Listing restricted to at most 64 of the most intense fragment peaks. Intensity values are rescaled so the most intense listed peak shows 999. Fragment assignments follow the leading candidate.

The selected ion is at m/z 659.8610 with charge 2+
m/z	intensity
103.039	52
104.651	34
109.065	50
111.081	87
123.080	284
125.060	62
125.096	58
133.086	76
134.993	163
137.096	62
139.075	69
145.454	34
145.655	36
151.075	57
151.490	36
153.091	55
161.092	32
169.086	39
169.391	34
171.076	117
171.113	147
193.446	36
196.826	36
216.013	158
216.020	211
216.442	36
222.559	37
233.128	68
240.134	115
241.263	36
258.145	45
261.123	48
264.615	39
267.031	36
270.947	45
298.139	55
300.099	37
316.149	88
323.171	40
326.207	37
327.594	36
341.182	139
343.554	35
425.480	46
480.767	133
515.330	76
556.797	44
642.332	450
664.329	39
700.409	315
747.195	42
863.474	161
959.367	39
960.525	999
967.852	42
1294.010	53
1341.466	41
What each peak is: 171.113 (b2) | 240.134 (b3-H2O) | 258.145 (b3) | 341.182 (b4-H2O) | 480.767 (y9 2+) | 515.330 (y5) | 700.409 (y7) | 863.474 (y8) | 960.525 (y9)
ID: LGSTPYANGGLLR
Match probability: 0.99
Formula: C58H95N17O18
Theoretical neutral mass: 1317.7041 Da
Mass error: +2.5 ppm
Share of listed intensity explained: 39%
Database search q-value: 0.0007
Taxon: Synechocystis sp.
Neutral mass: 1317.707 Da
Residues whose order the peaks leave open: L1-G2, A7-N8, G9-R13

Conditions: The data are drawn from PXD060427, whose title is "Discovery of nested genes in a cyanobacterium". Derived from Synechocystis sp. PCC 6803. Sample details: strain: PCC 6803 wild type; material: cells; genotype: wild type carrying rhamnose-inducible FLAG-tagged protein plasmid; medium: CD medium, high-density cultivation; time: 24 h after rhamnose induction; extract: anti-FLAG co-immunoprecipitation eluate. The protein sample was treated with trypsin for digestion. The instrument used was Q Exactive HF. Where isotope peaks gave a fragment's charge, it was converted to its singly charged m/z.